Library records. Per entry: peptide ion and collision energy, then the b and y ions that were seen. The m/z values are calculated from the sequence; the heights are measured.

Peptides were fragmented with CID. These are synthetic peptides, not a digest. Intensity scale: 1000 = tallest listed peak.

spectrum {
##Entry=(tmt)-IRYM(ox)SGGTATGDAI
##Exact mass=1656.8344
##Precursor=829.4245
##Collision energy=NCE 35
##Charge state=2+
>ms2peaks
	343.254 10 b(1)
	476.235 20 y(5)
	499.355 10 b(2)
	556.292 20 b(8)^2+
	591.811 40 b(9)^2+
	642.334 40 b(10)^2+
	648.320 20 y(7)
	662.419 10 b(3)
	670.845 30 b(11)^2+
	705.341 10 y(8)
	728.359 1000 b(12)^2+
	763.877 300 b(13)^2+
	809.454 20 b(4)
	1111.577 10 b(8)
	1182.614 30 b(9)
	1315.595 10 y(13)
}

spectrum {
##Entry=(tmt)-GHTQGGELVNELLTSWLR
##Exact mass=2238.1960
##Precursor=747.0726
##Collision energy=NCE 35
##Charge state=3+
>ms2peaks
	287.192 10 b(1)
	288.203 50 y(2)
	327.182 30 b(4)^2+
	355.693 20 b(5)^2+
	384.204 40 b(6)^2+
	388.227 10 y(6)^2+
	424.251 30 b(2)
	448.725 400 b(7)^2+
	474.282 210 y(3)
	505.267 480 b(8)^2+
	525.298 70 b(3)
	554.801 240 b(9)^2+
	561.314 300 y(4)
	566.311 20 y(9)^2+
	611.823 440 b(10)^2+
	615.846 20 y(10)^2+
	653.357 80 b(4)
	662.362 560 y(5)
	672.388 40 y(11)^2+
	676.344 1000 b(11)^2+
	710.378 140 b(5)
	732.886 480 b(12)^2+
	736.909 40 y(12)^2+
	765.420 10 y(13)^2+
	767.400 30 b(6)
	775.446 410 y(6)
	789.428 440 b(13)^2+
	793.930 20 y(14)^2+
	839.952 280 b(14)^2+
	857.960 70 y(15)^2+
	883.468 90 b(15)^2+
	888.530 230 y(7)
	896.442 90 b(7)
	908.484 20 y(16)^2+
	976.507 90 b(16)^2+
	1009.526 60 b(8)
	1017.573 110 y(8)
	1033.049 170 b(17)^2+
	1108.595 100 b(9)
	1131.616 320 y(9)
	1230.684 80 y(10)
	1343.768 30 y(11)
}

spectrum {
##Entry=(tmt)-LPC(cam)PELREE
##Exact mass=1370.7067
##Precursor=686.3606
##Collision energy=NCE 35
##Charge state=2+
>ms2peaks
	343.254 450 b(1)
	433.204 20 y(3)
	466.711 10 y(7)^2+
	515.237 40 y(8)^2+
	546.288 480 y(4)
	548.313 190 b(7)^2+
	600.338 130 b(3)
	612.834 200 b(8)^2+
	675.331 20 y(5)
	772.384 110 y(6)
	826.433 390 b(5)
	932.414 20 y(7)
	939.517 60 b(6)
	1029.467 1000 y(8)
}

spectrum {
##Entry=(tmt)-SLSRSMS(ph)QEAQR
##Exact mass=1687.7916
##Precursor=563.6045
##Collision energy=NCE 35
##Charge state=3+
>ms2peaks
	175.119 300 y(1)
	252.132 40 y(4)^2+
	303.178 140 y(2)
	316.162 50 y(5)^2+
	317.202 110 b(1)
	337.213 460 b(4)^2+
	374.215 750 y(3)
	380.729 240 b(5)^2+
	399.661 70 y(6)^2+
	430.286 240 b(2)
	446.250 390 b(6)^2+
	465.181 100 y(7)^2+
	503.257 350 y(4)
	508.697 110 y(8)^2+
	517.318 460 b(3)
	529.749 260 b(7)^2+
	586.748 130 y(9)^2+
	593.778 100 b(8)^2+
	630.264 130 y(10)^2+
	631.316 1000 y(5)
	658.299 760 b(9)^2+
	673.419 100 b(4)
	686.806 120 y(11)^2+
	693.818 510 b(10)^2+
	757.847 580 b(11)^2+
	760.451 60 b(5)
	798.314 110 y(6)
	891.492 10 b(6)
	929.355 30 y(7)
	1016.387 50 y(8)
}

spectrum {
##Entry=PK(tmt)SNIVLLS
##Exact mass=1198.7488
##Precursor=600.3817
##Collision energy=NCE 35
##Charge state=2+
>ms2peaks
	219.134 10 y(2)
	328.700 10 b(4)^2+
	332.218 20 y(3)
	385.242 70 b(5)^2+
	431.286 20 y(4)
	434.776 190 b(6)^2+
	455.318 90 b(2)
	491.318 860 b(7)^2+
	542.350 50 b(3)
	544.370 20 y(5)
	547.860 1000 b(8)^2+
	551.855 10 y(8)^2+
	656.393 30 b(4)
	769.477 60 b(5)
	868.545 110 b(6)
	981.629 30 b(7)
}

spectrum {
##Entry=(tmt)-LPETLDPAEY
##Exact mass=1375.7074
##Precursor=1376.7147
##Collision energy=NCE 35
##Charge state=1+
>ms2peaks
	479.214 20 y(4)
	569.350 40 b(3)
	670.397 40 b(4)
	783.481 60 b(5)
	898.508 1000 b(6)
	995.561 10 b(7)
	1034.468 130 y(9)
	1066.598 40 b(8)
	1195.641 190 b(9)
}

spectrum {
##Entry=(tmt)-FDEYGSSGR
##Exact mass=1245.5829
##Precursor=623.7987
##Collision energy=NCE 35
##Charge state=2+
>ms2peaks
	232.140 10 y(2)
	319.172 20 y(3)
	377.239 110 b(1)
	378.170 20 y(7)^2+
	406.204 30 y(4)
	463.226 70 y(5)
	492.266 1000 b(2)
	626.289 160 y(6)
	755.332 720 y(7)
	784.371 150 b(4)
	841.393 180 b(5)
	870.359 200 y(8)
	928.425 130 b(6)
	1015.457 80 b(7)
	1072.479 120 b(8)
}

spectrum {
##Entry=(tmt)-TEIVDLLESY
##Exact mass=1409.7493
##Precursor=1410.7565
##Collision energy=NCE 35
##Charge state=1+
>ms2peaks
	460.260 120 b(2)
	573.345 150 b(3)
	672.413 210 b(4)
	787.440 1000 b(5)
	900.524 680 b(6)
	1013.608 670 b(7)
	1142.651 970 b(8)
	1229.683 560 b(9)
}

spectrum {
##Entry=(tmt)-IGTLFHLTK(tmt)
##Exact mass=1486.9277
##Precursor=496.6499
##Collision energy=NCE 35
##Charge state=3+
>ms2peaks
	364.237 190 y(4)^2+
	376.276 140 y(1)
	437.771 30 y(5)^2+
	449.771 1000 b(6)^2+
	477.323 660 y(2)
	501.323 20 b(3)
	506.313 170 b(7)^2+
	556.837 60 b(8)^2+
	573.348 50 y(8)^2+
	590.407 510 y(3)
	614.407 160 b(4)
	727.466 40 y(4)
	761.476 630 b(5)
	898.535 30 b(6)
}

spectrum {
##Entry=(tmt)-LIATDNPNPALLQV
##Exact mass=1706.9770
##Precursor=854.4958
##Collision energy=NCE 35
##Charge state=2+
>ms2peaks
	246.145 33 y(2)
	343.254 167 b(1)
	359.229 233 y(3)
	456.338 100 b(2)
	472.313 100 y(4)
	527.375 167 b(3)
	543.350 33 y(5)
	628.423 67 b(4)
	640.403 633 y(6)
	743.450 233 b(5)
	754.446 100 y(7)
	857.493 33 b(6)
	965.541 67 y(9)
	1068.589 1000 b(8)
	1181.616 67 y(11)
	1236.679 233 b(10)
	1252.653 67 y(12)
	1349.763 500 b(11)
	1365.737 33 y(13)
	1462.847 666 b(12)
}